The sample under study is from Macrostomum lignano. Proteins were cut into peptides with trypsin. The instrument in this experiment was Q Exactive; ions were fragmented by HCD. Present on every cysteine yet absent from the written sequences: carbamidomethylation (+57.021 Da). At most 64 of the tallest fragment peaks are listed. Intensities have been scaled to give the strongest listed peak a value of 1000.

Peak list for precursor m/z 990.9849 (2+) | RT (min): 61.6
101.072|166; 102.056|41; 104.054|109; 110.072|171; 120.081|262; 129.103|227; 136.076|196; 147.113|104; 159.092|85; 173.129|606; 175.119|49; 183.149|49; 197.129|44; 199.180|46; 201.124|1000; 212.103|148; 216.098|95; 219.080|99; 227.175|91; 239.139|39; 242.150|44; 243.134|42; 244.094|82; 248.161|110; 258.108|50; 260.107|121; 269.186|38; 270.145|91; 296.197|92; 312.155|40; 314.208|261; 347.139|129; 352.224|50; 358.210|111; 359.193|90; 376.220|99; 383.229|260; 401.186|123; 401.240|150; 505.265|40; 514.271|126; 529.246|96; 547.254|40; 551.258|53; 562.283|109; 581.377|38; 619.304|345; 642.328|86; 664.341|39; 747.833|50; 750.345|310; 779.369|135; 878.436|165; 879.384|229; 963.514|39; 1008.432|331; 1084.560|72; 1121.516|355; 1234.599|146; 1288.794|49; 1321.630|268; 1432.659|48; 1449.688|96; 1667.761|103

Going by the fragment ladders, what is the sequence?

The neutral mass of the precursor (m/z 990.9849, 2+) is 1979.955 Da.

y ladder as read from the C-terminus, with water plus a proton (19.018) as the base:
y1 147.113: +128.095 = K
y2 248.161: +101.048 = T
y3 376.220: +128.059 = Q
y4 505.265: +129.045 = E
y5 562.283: +57.018 = G
y6 619.304: +57.021 = G
y7 750.345: +131.041 = M
y8 879.384: +129.039 = E
y9 1008.432: +129.048 = E
y10 1121.516: +113.084 = L/I
y11 1234.599: +113.083 = L/I
y12 1321.630: +87.031 = S
y13 1449.688: +128.058 = Q
y15 1667.761: +218.073 = a gap, perhaps A + M(+15.99), or M + S
The whole peptide (MH+) lies 313.20 above the last y ion, matching a stretch that the mass alone does not identify

Starting from a proton (1.007), the b series reads from the N-terminus:
b2 201.124: +200.117 = a gap, perhaps L/I + S, or T + V
b3 314.208: +113.084 = L/I
b4 401.240: +87.032 = S

Between the cleavages of b 401.240 and y 1449.688, by the precursor mass: 131.04 = M

Result: [200.117 Da]LSMQSLLEEMGGEQTK, incomplete where a mass is shown. L stands for leucine or isoleucine, which have the same mass.

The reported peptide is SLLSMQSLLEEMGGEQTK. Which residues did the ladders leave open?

200.117 = SL (calculated 200.116)
The peptide's calculated mass is 1979.954 Da.

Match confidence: 0.99
Labelled peaks: 101.072 = immonium Q | 102.056 = immonium E | 104.054 = immonium M | 129.103 = y1-H2O | 147.113 = y1 | 173.129 = a2 | 199.180 = int(LL-CO) | 201.124 = b2 | 216.098 = int(QS) | 219.080 = int(SM) | 227.175 = int(LL) | 243.134 = int(LE) | 244.094 = int(GGE) | 248.161 = y2 | 258.108 = int(EQ) | 260.107 = int(MQ) | 296.197 = b3-H2O | 314.208 = b3 | 347.139 = int(SMQ) | 358.210 = y3-H2O | 359.193 = y3-NH3 | 376.220 = y3 | 383.229 = b4-H2O | 401.240 = b4 | 505.265 = y4 | 514.271 = b5-H2O | 562.283 = y5 | 619.304 = y6 | 642.328 = b6-H2O | 750.345 = y7 | 879.384 = y8 | 1008.432 = y9 | 1121.516 = y10 | 1234.599 = y11 | 1321.630 = y12 | 1432.659 = y13-NH3 | 1449.688 = y13 | 1667.761 = y15